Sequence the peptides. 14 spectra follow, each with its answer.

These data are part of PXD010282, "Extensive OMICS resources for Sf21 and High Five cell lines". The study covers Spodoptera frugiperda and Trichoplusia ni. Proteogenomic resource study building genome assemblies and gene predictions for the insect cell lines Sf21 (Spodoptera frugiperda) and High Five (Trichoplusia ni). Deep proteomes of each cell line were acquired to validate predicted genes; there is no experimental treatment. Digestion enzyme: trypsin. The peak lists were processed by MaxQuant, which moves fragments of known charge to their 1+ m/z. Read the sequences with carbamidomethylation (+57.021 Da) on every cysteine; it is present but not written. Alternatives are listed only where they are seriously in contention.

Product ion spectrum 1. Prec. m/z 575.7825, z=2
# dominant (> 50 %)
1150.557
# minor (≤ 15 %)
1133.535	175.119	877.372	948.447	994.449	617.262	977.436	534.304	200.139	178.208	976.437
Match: RNCWPYVR (0.90)
Mods: only the fixed ones
Fragment ions: precursor+ at 1150.557, y_1+ at 175.119, b_6+ at 877.372, a_7+ at 948.447, y_7+ at 994.449, b_4+ at 617.262, y_7-NH3+ at 977.436, y_4+ at 534.304, b_7+ at 976.437

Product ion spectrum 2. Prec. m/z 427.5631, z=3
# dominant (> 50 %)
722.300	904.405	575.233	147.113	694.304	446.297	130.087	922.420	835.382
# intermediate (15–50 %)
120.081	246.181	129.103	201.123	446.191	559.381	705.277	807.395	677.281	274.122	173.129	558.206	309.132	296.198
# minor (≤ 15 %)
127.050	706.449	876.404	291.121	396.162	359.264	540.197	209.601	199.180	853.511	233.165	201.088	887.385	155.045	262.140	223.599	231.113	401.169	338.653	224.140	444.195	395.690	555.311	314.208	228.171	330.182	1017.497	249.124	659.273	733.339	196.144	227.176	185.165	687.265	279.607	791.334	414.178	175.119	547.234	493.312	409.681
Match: GNHHEFISLVK (0.99)
Mods: none
Fragment ions: b_6+ at 722.300, b_8-H2O+ at 904.405, b_5+ at 575.233, y_1+ at 147.113, a_6+ at 694.304, y_4+ at 446.297, y_1-NH3+ at 130.087, b_8+ at 922.420, b_7+ at 835.382, imm. F at 120.081, y_2+ at 246.181, y_1-H2O+ at 129.103, int. IS at 201.123, b_4+ at 446.191, y_5+ at 559.381, b_6-NH3+ at 705.277, a_7+ at 807.395, int. IS-CO at 173.129, b_5-NH3+ at 558.206, b_3+ at 309.132, int. ISL-H2O at 296.198, y_6+ at 706.449, b_3-H2O+ at 291.121, y_3+ at 359.264, b_2-NH3+ at 155.045, b_4++ at 223.599, y_9++ at 555.311, int. ISL at 314.208, y_2-H2O+ at 228.171, b_9-H2O+ at 1017.497, b_5-NH3++ at 279.607, int. HEF at 414.178, a_5+ at 547.234, b_7-NH3++ at 409.681

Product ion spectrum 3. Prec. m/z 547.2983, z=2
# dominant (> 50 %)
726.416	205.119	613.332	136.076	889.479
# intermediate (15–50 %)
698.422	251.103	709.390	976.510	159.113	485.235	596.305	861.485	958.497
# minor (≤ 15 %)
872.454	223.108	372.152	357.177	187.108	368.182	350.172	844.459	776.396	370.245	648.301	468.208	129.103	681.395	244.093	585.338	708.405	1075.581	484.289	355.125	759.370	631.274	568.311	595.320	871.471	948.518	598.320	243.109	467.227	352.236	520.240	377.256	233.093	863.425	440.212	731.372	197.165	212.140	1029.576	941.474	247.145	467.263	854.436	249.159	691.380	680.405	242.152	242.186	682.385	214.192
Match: KIQNEIYSV (0.99)
Mods: none
Fragment ions: b_6+ at 726.416, y_2+ at 205.119, b_5+ at 613.332, imm. Y at 136.076, b_7+ at 889.479, a_6+ at 698.422, int. YS at 251.103, b_6-NH3+ at 709.390, b_8+ at 976.510, int. IQNE at 485.235, b_5-NH3+ at 596.305, a_7+ at 861.485, b_8-H2O+ at 958.497, b_7-NH3+ at 872.454, int. YS-CO at 223.108, int. QNE at 372.152, int. NEI at 357.177, y_2-H2O+ at 187.108, y_3+ at 368.182, y_3-H2O+ at 350.172, b_3+ at 370.245, int. NE at 244.093, a_5+ at 585.338, b_6-H2O+ at 708.405, b_4+ at 484.289, b_5-H2O+ at 595.320, b_7-H2O+ at 871.471, a_8+ at 948.518, int. QN at 243.109, b_3-H2O+ at 352.236, int. NEIY at 520.240, int. YS-H2O at 233.093, b_4-NH3+ at 467.263, int. IQ at 242.152, b_2+ at 242.186, a_2+ at 214.192

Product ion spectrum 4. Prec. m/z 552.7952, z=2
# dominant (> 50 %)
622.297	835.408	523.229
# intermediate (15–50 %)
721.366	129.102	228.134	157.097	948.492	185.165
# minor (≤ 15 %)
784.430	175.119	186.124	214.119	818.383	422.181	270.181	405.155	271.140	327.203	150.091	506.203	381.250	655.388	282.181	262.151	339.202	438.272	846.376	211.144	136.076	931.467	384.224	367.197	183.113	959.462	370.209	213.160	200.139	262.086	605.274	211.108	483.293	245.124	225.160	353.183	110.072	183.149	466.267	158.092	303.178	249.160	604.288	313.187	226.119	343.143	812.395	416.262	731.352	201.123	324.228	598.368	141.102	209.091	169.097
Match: GVINVVTCSR (0.99)
Mods: only the fixed ones
Fragment ions: y_5+ at 622.297, y_7+ at 835.408, y_4+ at 523.229, y_6+ at 721.366, a_2+ at 129.102, int. IN at 228.134, b_2+ at 157.097, y_8+ at 948.492, int. VI-CO at 185.165, y_1+ at 175.119, int. NV-CO at 186.124, int. NV at 214.119, y_7-NH3+ at 818.383, y_3+ at 422.181, b_3+ at 270.181, y_3-NH3+ at 405.155, int. VIN at 327.203, y_4-NH3+ at 506.203, y_2+ at 262.151, y_8-NH3+ at 931.467, b_4+ at 384.224, b_4-NH3+ at 367.197, int. VT-H2O at 183.113, int. VI at 213.160, int. IN-CO at 200.139, int. TC at 262.086, y_5-NH3+ at 605.274, b_5+ at 483.293, y_2-NH3+ at 245.124, b_5-NH3+ at 466.267, y_1-NH3+ at 158.092, y_5-H2O+ at 604.288, int. NVV at 313.187, int. VT at 201.123

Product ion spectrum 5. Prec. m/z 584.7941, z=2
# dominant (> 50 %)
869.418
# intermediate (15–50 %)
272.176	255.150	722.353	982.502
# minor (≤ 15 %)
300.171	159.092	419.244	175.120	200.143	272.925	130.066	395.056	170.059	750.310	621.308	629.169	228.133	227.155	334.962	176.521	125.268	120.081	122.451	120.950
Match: WLFTSDMIR (0.99)
Mods: none
Fragment ions: y_7+ at 869.418, a_2+ at 272.176, y_6+ at 722.353, y_8+ at 982.502, b_2+ at 300.171, imm. W at 159.092, y_3+ at 419.244, y_1+ at 175.120, y_5+ at 621.308, imm. F at 120.081

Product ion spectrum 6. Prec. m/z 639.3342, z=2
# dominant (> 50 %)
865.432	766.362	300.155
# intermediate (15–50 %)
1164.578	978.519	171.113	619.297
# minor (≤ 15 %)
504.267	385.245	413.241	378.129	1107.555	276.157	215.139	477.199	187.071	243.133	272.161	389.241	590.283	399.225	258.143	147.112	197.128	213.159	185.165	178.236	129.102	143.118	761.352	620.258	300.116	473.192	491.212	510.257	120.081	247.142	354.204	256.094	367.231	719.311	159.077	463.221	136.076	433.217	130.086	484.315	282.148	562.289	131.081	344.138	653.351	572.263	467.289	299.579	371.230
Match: LGEIVFDDIEK (0.99)
Mods: none
Fragment ions: y_7+ at 865.432, y_6+ at 766.362, b_3+ at 300.155, y_10+ at 1164.578, y_8+ at 978.519, b_2+ at 171.113, y_5+ at 619.297, y_4+ at 504.267, a_4+ at 385.245, b_4+ at 413.241, int. FDD at 378.129, y_9+ at 1107.555, y_2+ at 276.157, int. EI-CO at 215.139, int. VFDD at 477.199, int. GE at 187.071, int. EI at 243.133, a_3+ at 272.161, y_3+ at 389.241, int. GEIV at 399.225, y_2-H2O+ at 258.143, y_1+ at 147.112, int. IV at 213.159, int. IV-CO at 185.165, y_1-H2O+ at 129.102, a_2+ at 143.118, int. DDIE at 473.192, int. FDDI at 491.212, imm. F at 120.081, int. VF at 247.142, int. GE-CO at 159.077, y_7++ at 433.217, y_1-NH3+ at 130.086, b_3-H2O+ at 282.148, y_3-H2O+ at 371.230

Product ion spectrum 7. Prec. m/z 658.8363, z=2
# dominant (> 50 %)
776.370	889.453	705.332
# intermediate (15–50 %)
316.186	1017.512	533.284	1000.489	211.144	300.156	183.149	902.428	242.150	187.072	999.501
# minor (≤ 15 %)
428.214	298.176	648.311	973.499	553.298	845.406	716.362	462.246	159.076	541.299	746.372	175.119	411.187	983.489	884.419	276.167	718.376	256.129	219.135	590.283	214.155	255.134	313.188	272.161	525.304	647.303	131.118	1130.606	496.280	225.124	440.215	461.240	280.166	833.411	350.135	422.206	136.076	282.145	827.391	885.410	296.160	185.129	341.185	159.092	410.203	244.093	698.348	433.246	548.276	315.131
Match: DALQLAGDAWTR (0.99)
Mods: none
Fragment ions: y_7+ at 776.370, y_8+ at 889.453, y_6+ at 705.332, y_9+ at 1017.512, y_4+ at 533.284, y_9-NH3+ at 1000.489, b_3+ at 300.156, int. LQ at 242.150, b_2+ at 187.072, y_9-H2O+ at 999.501, b_4+ at 428.214, y_5+ at 648.311, y_3+ at 462.246, a_2+ at 159.076, b_5+ at 541.299, y_1+ at 175.119, b_4-NH3+ at 411.187, y_2+ at 276.167, int. LQ-CO at 214.155, int. ALQ at 313.188, a_3+ at 272.161, y_10+ at 1130.606, b_3-H2O+ at 282.145, int. AL at 185.129, imm. W at 159.092, b_4-H2O+ at 410.203, int. AGD at 244.093, int. AGDA at 315.131

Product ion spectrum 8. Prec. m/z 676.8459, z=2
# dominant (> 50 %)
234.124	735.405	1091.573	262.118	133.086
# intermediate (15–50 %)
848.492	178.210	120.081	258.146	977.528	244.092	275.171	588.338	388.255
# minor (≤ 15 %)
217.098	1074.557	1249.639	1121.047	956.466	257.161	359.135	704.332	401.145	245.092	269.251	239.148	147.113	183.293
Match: NFNELFEAIQK (0.99)
Mods: none
Fragment ions: a_2+ at 234.124, y_6+ at 735.405, y_9+ at 1091.573, b_2+ at 262.118, y_7+ at 848.492, imm. F at 120.081, y_2-NH3+ at 258.146, y_8+ at 977.528, int. NE at 244.092, y_2+ at 275.171, y_5+ at 588.338, y_3+ at 388.255, y_9-NH3+ at 1074.557, y_2-H2O+ at 257.161, b_3-NH3+ at 359.135, b_2-NH3+ at 245.092, y_1+ at 147.113

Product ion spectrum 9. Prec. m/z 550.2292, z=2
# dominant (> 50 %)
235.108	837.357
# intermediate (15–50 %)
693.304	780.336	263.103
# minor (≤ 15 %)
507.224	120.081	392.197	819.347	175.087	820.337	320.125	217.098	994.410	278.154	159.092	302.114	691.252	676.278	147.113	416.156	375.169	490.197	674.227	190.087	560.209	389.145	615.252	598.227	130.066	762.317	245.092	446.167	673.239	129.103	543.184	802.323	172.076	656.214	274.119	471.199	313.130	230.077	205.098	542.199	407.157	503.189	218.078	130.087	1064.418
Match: DFGSWDNMK (0.99)
Mods: none
Fragment ions: a_2+ at 235.108, y_7+ at 837.357, y_5+ at 693.304, y_6+ at 780.336, b_2+ at 263.103, y_4+ at 507.224, imm. F at 120.081, y_3+ at 392.197, y_7-H2O+ at 819.347, y_7-NH3+ at 820.337, b_3+ at 320.125, y_2+ at 278.154, imm. W at 159.092, b_3-H2O+ at 302.114, y_5-NH3+ at 676.278, y_1+ at 147.113, int. WDN at 416.156, y_3-NH3+ at 375.169, y_4-NH3+ at 490.197, b_4-H2O+ at 389.145, b_2-H2O+ at 245.092, int. GSWD at 446.167, y_1-H2O+ at 129.103, int. SW at 274.119, int. DN at 230.077, int. FG at 205.098, b_4+ at 407.157, int. SWDN at 503.189, y_1-NH3+ at 130.087

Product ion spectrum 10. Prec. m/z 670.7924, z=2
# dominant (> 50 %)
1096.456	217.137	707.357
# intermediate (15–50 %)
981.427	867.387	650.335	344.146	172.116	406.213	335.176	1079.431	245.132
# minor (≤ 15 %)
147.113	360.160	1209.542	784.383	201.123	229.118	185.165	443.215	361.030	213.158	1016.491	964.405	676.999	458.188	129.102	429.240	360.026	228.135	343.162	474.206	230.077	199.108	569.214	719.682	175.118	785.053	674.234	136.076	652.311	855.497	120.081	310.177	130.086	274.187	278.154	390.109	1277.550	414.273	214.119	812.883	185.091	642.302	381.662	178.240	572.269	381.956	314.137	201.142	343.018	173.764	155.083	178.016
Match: MLDNCGPFAGMK (0.99)
Mods: only the fixed ones
Fragment ions: y_10+ at 1096.456, a_2+ at 217.137, y_7+ at 707.357, y_9+ at 981.427, y_8+ at 867.387, y_6+ at 650.335, y_4+ at 406.213, y_3+ at 335.176, y_10-NH3+ at 1079.431, b_2+ at 245.132, y_1+ at 147.113, b_3+ at 360.160, y_11+ at 1209.542, int. LD-CO at 201.123, int. LD at 229.118, y_9-NH3+ at 964.405, y_1-H2O+ at 129.102, int. LDN at 343.162, b_4+ at 474.206, int. DN at 230.077, b_6-NH3+ at 674.234, imm. F at 120.081, y_1-NH3+ at 130.086, y_2+ at 278.154, int. DNC at 390.109, int. GP at 155.083

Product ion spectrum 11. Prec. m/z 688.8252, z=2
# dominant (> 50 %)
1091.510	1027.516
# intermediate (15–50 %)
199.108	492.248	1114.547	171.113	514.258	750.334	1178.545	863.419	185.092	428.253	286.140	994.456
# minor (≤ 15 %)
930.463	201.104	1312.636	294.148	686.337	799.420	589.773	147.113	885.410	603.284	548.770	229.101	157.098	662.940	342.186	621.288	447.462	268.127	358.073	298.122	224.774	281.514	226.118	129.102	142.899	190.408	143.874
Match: TPSPMLEEPTM(ox)K (0.99)
Mods: oxidation on M11
Fragment ions: y_9+ at 1091.510, y_9-CH4SO+ at 1027.516, b_2+ at 199.108, y_4+ at 492.248, y_10-CH4SO+ at 1114.547, a_2+ at 171.113, y_6+ at 750.334, y_10+ at 1178.545, y_7+ at 863.419, int. PS at 185.092, y_4-CH4SO+ at 428.253, b_3+ at 286.140, y_8+ at 994.456, y_8-CH4SO+ at 930.463, int. PM-CO at 201.104, y_2+ at 294.148, y_6-CH4SO+ at 686.337, y_7-CH4SO+ at 799.420, y_10++ at 589.773, y_1+ at 147.113, b_8+ at 885.410, y_5-H2O+ at 603.284, int. PM at 229.101, int. PS-CO at 157.098, int. PML at 342.186, y_5+ at 621.288, b_3-H2O+ at 268.127, y_1-H2O+ at 129.102

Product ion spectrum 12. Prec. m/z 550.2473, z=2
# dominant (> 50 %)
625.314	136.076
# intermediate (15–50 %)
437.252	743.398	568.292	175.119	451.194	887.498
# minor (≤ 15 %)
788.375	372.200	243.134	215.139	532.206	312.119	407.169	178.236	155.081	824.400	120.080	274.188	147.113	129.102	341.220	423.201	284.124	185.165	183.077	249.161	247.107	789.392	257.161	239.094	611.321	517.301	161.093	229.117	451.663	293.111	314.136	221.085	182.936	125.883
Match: (pyro)-QAEYGMYVR (0.99)
Mods: cyclisation to pyroglutamate on the N-terminus
Fragment ions: y_5+ at 625.314, imm. Y at 136.076, y_3+ at 437.252, y_4+ at 568.292, y_1+ at 175.119, y_6+ at 788.375, b_5+ at 532.206, b_3+ at 312.119, a_2+ at 155.081, y_2+ at 274.188, a_3+ at 284.124, b_2+ at 183.077, y_2-NH3+ at 257.161, int. EY at 293.111

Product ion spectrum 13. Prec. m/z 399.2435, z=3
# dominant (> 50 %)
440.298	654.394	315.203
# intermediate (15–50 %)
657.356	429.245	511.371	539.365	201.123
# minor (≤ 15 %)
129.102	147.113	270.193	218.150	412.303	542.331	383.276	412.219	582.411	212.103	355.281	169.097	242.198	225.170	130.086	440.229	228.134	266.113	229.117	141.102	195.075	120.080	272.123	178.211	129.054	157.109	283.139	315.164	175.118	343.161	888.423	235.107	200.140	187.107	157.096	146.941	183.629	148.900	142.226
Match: RIIGVDINPAK (0.99)
Mods: none
Fragment ions: b_4+ at 440.298, b_6+ at 654.394, y_3+ at 315.203, y_6+ at 657.356, y_4+ at 429.245, a_5+ at 511.371, b_5+ at 539.365, y_2-NH3+ at 201.123, y_1-H2O+ at 129.102, y_1+ at 147.113, b_2+ at 270.193, y_2+ at 218.150, a_4+ at 412.303, y_5+ at 542.331, b_3+ at 383.276, y_4-NH3+ at 412.219, int. NP at 212.103, a_3+ at 355.281, int. PA at 169.097, a_2+ at 242.198, y_1-NH3+ at 130.086, int. IN at 228.134, int. DI at 229.117, int. PA-CO at 141.102, int. GVD at 272.123, int. NPA at 283.139, int. DIN at 343.161, y_2-H2O+ at 200.140, int. GV at 157.096, b_3-NH3++ at 183.629

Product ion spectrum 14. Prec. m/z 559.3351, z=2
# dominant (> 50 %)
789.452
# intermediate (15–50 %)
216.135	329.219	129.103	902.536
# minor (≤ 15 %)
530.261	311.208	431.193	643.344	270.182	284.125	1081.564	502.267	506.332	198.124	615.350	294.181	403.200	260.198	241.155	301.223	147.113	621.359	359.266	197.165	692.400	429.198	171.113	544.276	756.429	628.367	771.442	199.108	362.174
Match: SKIPADFVLK (0.99)
Mods: none
Fragment ions: y_7+ at 789.452, b_2+ at 216.135, b_3+ at 329.219, y_1-H2O+ at 129.103, y_8+ at 902.536, int. PADFV at 530.261, b_3-H2O+ at 311.208, int. PADF at 431.193, int. PADFVL at 643.344, int. PAD at 284.125, y_4+ at 506.332, b_2-H2O+ at 198.124, y_2+ at 260.198, a_3+ at 301.223, y_1+ at 147.113, y_5+ at 621.359, y_3+ at 359.266, y_6+ at 692.400, y_7-H2O+ at 771.442, b_2-NH3+ at 199.108, int. DFV at 362.174